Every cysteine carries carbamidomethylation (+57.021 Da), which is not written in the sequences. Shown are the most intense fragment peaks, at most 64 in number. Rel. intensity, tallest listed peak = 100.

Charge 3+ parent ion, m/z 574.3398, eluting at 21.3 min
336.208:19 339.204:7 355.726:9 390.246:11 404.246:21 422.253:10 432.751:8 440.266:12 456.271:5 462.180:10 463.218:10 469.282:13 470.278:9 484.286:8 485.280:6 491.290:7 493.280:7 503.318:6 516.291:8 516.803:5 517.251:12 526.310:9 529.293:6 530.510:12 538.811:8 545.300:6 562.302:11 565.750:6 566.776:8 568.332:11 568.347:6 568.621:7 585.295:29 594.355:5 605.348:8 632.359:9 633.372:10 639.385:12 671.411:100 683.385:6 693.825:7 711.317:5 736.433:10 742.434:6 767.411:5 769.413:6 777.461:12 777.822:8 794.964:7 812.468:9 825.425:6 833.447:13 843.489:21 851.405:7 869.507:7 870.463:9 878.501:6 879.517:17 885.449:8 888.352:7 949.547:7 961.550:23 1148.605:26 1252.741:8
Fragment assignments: [(503.318, "y5"), (671.411, "y7 +PA"), (336.208, "y7++"), (742.434, "y8 +A"), (843.489, "y9 +T"), (422.253, "y9++"), (493.280, "y11++ +AA"), (1252.741, "y14 +PVA"), (812.468, "y18++"), (469.282, "b5"), (736.433, "b8 +PVA"), (404.246, "b9++ +A"), (878.501, "b10 +A"), (484.286, "y11-H2O++"), (961.550, "b11-H2O"), (516.803, "b12-H2O++"), (568.332, "p-H2O+++"), (339.204, "internal PVAA")]
What it could be:
#1 PAATKPVAAATAPAAATLK	0.90
Modified residues: none
Monoisotopic mass: 1719.9883 Da
Mass error: +5.4 ppm
Matched intensity: 40%
Cleavages seen: 8 of 18
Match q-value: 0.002
Observed mass: 1719.998 Da
Order taken from the database: A2-K5, P6-A8, P13-A14, A15-K19

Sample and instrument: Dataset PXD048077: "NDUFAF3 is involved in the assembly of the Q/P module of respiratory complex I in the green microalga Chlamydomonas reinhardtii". Sample from Chlamydomonas reinhardtii. Conditions of this sample: material: purified mitochondria; extract: immunoprecipitation eluate. The digest was prepared with trypsin. Measured on Q Exactive.